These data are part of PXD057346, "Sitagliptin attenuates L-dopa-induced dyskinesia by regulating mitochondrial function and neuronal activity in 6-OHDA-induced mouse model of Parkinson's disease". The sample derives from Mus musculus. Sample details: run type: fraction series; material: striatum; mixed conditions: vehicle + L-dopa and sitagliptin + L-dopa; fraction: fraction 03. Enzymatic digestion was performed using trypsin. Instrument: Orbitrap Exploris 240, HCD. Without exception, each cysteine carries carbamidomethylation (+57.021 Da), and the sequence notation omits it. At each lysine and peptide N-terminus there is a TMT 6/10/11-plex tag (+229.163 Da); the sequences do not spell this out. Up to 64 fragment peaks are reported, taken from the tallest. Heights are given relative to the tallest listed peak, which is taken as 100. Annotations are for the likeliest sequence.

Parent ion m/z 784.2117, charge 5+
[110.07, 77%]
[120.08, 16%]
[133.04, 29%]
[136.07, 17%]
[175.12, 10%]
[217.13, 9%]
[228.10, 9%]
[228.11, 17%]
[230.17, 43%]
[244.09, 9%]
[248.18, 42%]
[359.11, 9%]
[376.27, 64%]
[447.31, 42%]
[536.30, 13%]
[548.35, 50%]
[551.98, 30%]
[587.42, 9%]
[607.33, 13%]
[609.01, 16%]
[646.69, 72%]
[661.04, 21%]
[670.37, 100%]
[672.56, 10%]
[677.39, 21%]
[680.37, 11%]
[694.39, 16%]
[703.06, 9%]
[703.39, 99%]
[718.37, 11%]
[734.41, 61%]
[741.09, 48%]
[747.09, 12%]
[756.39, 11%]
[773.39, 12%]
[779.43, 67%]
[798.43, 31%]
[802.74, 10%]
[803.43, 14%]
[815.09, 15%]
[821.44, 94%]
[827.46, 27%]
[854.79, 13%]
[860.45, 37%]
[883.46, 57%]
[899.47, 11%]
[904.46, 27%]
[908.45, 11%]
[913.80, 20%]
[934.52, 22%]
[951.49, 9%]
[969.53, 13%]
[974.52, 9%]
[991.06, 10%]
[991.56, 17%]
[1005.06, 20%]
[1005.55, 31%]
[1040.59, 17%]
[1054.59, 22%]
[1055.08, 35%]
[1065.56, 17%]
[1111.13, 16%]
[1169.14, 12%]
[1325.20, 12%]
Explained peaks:
immonium C(cam)	133.04
intact tag	230.17
internal DGA	244.09
internal DGAD	359.11
y1	376.27
y2	447.31
y3	548.35
b11 3+	551.98
b1	587.42
b14 3+	646.69
b15 3+	670.37
y4	677.39
b16 3+	703.39
y5	734.41
b17 3+	741.09
b18 3+	779.43
b19 3+	798.43
y6-H2O	803.43
y6	821.44
b11 2+	827.46
b21 3+	860.45
b22 3+	913.80
y7	934.52
b23 3+	951.49
b14 2+	969.53
b15 2+	1005.06
b15 2+ isotope	1005.55
b16 2+	1054.59
b16 2+ isotope	1055.08
y8	1065.56
b17 2+	1111.13
Putative peptide: KPRPTRAEGSDVANAVLDGADCIMLSGETAK
Confidence: 0.99
Competing matches: none found
Modifications: only the fixed ones; Elemental formula: C157[13C]12H285N44[15N]3O54S2; Calculated mass: 3916.0755 Da; Error: -13.6 ppm; Intensity explained: 67%; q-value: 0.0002; Source protein: Pyruvate kinase PKM (Pkm, P52480); Taxon: Mus musculus; Neutral mass: 3916.022 Da